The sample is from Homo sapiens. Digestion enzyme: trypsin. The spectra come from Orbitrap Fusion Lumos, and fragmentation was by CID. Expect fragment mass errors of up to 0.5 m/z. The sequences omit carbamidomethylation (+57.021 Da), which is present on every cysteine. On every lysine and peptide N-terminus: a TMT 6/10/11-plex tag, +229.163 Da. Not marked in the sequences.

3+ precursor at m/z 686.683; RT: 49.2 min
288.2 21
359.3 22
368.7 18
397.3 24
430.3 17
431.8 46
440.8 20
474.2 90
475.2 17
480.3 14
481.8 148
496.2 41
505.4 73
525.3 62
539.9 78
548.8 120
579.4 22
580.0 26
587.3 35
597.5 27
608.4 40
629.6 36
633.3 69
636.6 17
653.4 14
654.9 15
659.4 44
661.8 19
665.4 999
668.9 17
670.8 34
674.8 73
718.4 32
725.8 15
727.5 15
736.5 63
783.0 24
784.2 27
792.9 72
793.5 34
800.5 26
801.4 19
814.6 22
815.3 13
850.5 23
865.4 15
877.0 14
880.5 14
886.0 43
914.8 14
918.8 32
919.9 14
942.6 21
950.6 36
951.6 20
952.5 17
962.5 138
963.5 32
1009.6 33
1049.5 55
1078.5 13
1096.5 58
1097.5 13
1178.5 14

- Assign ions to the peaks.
  * 288.2 = y2 +LR
* 474.2 = y4 +GE
* 587.3 = y5 +I
* 962.5 = y8 +PM(ox)M
* 481.8 = y8++
* 1049.5 = y9 +S
* 525.3 = y9++
* 1178.5 = y10 +E
* 633.3 = y11++ +S
* 608.4 = b3 +HLQ
* 736.5 = b4 +Q
* 793.5 = b5 +G
* 397.3 = b5++
* 440.8 = b6++ +S
* 1009.6 = b7 +E
* 505.4 = b7++
* 1096.5 = b8 +S
* 548.8 = b8++
* 597.5 = b9++ +P
* 670.8 = b10++ +M(ox)
* 792.9 = b12++ +MI
* 886.0 = b14++ +GE
* 942.6 = b15++ +L
* 475.2 = y4 isotope
* 963.5 = y8 isotope
* 1097.5 = b8 isotope

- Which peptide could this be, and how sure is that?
  HLQQGSESPM(ox)MIGELR
Conf.: 0.95